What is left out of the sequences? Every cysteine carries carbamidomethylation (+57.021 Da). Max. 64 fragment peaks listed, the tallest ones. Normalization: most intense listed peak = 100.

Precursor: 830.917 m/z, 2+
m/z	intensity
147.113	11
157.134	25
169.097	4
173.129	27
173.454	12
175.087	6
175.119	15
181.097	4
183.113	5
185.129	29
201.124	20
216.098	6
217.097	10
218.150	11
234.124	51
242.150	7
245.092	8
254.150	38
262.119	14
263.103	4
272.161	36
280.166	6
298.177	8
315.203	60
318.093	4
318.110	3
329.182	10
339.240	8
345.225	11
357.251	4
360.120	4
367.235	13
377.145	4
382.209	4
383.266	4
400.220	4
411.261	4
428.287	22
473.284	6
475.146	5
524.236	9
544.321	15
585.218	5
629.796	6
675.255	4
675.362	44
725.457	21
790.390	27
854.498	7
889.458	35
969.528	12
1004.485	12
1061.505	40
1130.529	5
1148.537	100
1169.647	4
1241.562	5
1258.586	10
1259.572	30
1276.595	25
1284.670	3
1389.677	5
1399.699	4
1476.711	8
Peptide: ALSLQSGDVDMAQGIR
Probability correct: 99%
Runners-up: none found
PTMs: none
Chemical formula: C68H117N21O25S
Calculated mass: 1659.8250 Da
Matched intensity: 64%
Source protein: ABC transporter, substrate-binding protein, family 5 (HMPREF0397_0924, D5RCI9)
Taxon: Fusobacterium nucleatum
Neutral mass: 1659.819 Da
Order not fixed by the main ion series: A1-L2, G14-I15
Identified fragments: y1 175.12 | y3 345.23 | y4 473.28 | y5 544.32 | y6 675.36 | y7 790.39 | y8 889.46 | y9 1004.49 | y10 1061.51 | y11 1148.54 | y12 1276.60 | y13 1389.68 | y14 1476.71 | b2 185.13 | b3 272.16 | y11-H2O 1130.53 | y12-H2O 1258.59 | y12-NH3 1259.57 | y12-H2O++ 629.80 | b3-H2O 254.15 | b4-H2O 367.24 | a2 157.13 | internal LS-CO 173.13 | internal LS-H2O 183.11 | internal LS 201.12 | internal QS 216.10 | internal LQ 242.15 | internal DMA 318.11 | internal SLQ 329.18
Probably mixed in: NFDDSLDEPTVLPAK (2+, m/z 830.91): y1 147.11 | y2 218.15 | b2 262.12 | y3 315.20 | b3 377.15 | y4 428.29 | y7 725.46 | y8 854.50 | y9 969.53 | y11 1169.65 | y12 1284.67 | y13 1399.70

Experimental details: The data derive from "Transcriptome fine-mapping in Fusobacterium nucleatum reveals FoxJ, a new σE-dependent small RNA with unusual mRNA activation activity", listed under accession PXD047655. Material from Fusobacterium nucleatum subsp. nucleatum ATCC 23726 was analysed. Sample details: strain: ATCC 23726; material: cells; genome: NZ_CP028109.1. Proteins were subjected to digestion with trypsin. Note that the data were acquired on Orbitrap Fusion with HCD fragmentation.